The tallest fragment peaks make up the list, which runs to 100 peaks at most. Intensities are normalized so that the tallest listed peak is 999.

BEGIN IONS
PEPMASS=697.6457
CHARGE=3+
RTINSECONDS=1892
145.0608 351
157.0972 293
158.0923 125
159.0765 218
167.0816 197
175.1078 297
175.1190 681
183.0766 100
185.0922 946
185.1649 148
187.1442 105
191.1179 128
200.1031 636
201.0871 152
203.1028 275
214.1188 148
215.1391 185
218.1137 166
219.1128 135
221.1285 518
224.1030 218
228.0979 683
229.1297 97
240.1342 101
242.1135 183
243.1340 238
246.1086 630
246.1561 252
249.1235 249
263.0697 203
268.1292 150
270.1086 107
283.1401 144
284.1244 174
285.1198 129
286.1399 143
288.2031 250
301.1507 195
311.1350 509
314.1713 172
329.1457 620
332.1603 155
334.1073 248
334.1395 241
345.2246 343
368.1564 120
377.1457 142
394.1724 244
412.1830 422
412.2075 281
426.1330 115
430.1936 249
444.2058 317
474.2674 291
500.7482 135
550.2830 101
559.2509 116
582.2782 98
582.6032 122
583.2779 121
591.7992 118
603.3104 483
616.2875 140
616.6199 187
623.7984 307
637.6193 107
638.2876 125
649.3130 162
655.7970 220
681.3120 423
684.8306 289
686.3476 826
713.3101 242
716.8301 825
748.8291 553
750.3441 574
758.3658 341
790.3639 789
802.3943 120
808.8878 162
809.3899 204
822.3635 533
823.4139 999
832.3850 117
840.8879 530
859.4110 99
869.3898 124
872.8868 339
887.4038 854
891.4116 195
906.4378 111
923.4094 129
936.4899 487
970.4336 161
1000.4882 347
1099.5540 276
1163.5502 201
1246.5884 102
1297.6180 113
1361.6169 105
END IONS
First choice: SGTTTFADM[Oxidation]YLHM[Oxidation]EEVAR
Estimated probability: 0.99
Modified residues: oxidation on M9 and oxidation on M13
Mass error: +3.2 ppm
Matched intensity: 55%
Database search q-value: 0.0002
From protein: 5-methylthioadenosine/S-adenosylhomocysteine deaminase (mtaD, A3DEQ2)
Organism: Acetivibrio thermocellus
Order not fixed by the main ion series: S1-G2
Matched peaks:
175.1190 y(1)
246.1561 y(2)
345.2246 y(3)
474.2674 y(4)
603.3104 y(5)
750.3441 y(6)
887.4038 y(7)
444.2058 y(7)(2+)
1000.4882 y(8)
500.7482 y(8)(2+)
1163.5502 y(9)
582.2782 y(9)(2+)
655.7970 y(10)(2+)
713.3101 y(11)(2+)
748.8291 y(12)(2+)
822.3635 y(13)(2+)
872.8868 y(14)(2+)
923.4094 y(15)(2+)
145.0608 b(2)
246.1086 b(3)
158.0923 y(1)-17
229.1297 y(2)-17
686.3476 y(6)-64
869.3898 y(7)-18
412.2075 y(7)-64(2+)
936.4899 y(8)-64
1099.5540 y(9)-64
550.2830 y(9)-64(2+)
1246.5884 y(10)-64
623.7984 y(10)-64(2+)
1361.6169 y(11)-64
681.3120 y(11)-64(2+)
716.8301 y(12)-64(2+)
790.3639 y(13)-64(2+)
840.8879 y(14)-64(2+)
891.4116 y(15)-64(2+)
228.0979 b(3)-18
329.1457 b(4)-18
430.1936 b(5)-18
218.1137 a(3)
334.1073 internal ADM[Oxidation]
334.1395 internal FAD
426.1330 internal DM[Oxidation]Y

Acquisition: Sample conditions: organism: SEM1b microbial consortium (Ruminiclostridium thermocellum, Coprothermobacter proteolyticus, Methanothermobacter thermautotrophicus and others); material: cells from culture; medium: spruce cellulose medium; time: 23 h. Proteolysis was carried out with trypsin. Fragmentation: HCD; instrument: Q Exactive.